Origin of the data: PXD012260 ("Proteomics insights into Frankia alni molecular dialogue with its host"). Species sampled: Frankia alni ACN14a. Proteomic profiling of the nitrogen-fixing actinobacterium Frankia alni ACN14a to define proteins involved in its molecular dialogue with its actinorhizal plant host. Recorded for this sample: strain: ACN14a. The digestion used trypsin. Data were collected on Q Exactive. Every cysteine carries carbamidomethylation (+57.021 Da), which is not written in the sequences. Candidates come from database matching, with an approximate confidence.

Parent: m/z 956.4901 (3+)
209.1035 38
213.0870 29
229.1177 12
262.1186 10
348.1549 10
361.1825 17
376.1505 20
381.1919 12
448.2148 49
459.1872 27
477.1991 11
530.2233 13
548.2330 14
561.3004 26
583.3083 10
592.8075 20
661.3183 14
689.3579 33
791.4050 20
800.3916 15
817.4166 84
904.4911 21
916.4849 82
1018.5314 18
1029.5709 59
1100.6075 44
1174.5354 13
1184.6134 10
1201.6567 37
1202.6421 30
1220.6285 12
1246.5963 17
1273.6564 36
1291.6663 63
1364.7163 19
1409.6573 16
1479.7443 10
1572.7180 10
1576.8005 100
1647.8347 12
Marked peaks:
mz,ion
361.18,y3
448.21,y4
561.30,y5
689.36,y6
817.42,y7
916.48,y8
1029.57,y9
1100.61,y10
1201.66,y11
1364.72,y12
1479.74,y13
1576.80,y14
1647.83,y15
209.10,b2
791.41,b8
904.49,b9
1018.53,b10
1220.63,b12
1291.67,b13
800.39,y7-NH3
1273.66,b13-H2O
213.09,internal PD
229.12,internal DL
376.15,internal PDY
477.20,internal PDYT
548.23,internal PDYTA
583.31,internal PGLTVD
661.32,internal PDYTAL
Assignment: AHPGLTVDLNTTAPDYTALVQQISADR [0.99]
PTMs: none
Elemental formula: C124H199N35O43
Monoisotopic mass: 2866.4461 Da
Intensity explained: 83%
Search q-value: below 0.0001
Source protein: Sugar transporter sugar binding protein (FRAAL0960, Q0RS39)
Position in protein: 89-115
Species: Frankia alni
Measured neutral mass: 2866.448 Da
Residues the ladder does not order: A1-H2, P3-D8, A25-R27